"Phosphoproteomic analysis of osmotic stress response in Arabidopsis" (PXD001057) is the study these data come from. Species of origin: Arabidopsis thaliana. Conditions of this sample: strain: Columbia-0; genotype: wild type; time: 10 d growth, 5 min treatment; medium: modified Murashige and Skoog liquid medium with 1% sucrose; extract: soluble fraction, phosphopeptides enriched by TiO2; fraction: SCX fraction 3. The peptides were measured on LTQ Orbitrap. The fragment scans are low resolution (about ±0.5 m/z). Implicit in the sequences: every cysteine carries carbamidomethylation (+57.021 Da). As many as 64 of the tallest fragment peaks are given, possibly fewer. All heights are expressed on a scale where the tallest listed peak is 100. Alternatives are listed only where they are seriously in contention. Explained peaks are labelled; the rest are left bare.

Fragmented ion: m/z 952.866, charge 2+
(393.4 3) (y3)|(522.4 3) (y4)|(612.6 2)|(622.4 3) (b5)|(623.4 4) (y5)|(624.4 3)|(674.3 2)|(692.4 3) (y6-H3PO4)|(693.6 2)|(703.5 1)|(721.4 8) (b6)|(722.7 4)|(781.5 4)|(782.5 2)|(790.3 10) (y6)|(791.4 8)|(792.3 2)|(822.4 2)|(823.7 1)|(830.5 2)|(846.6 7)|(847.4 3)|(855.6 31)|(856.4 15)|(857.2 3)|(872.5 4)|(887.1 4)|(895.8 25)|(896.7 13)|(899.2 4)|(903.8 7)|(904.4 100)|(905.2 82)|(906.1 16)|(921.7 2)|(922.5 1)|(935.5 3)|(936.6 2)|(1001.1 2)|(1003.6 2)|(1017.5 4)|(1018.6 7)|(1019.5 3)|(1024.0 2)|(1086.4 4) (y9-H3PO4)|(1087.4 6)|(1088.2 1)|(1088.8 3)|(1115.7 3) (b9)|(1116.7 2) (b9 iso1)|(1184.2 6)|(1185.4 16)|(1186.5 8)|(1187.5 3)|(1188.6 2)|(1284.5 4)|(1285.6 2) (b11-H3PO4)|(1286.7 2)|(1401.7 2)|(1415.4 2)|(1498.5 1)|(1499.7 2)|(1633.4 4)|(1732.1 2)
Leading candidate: VFCSQVS[Phospho]NLS[Phospho]TEM[Oxidation]AR
ID confidence: 85%
Other contenders: VFCSQVSNLS[Phospho]T[Phospho]EM[Oxidation]AR, 10%
Localization is not certain.
Theoretical neutral mass: 1903.7247 Da; Cleavages seen: 6 of 14; Protein: Enhancer of mRNA-decapping protein 4 (VCS, Q9LTT8); Taxon: Arabidopsis thaliana; Neutral mass: 1903.717 Da; Stretches of unproven order: V1-Q5, S7-L9, M13-R15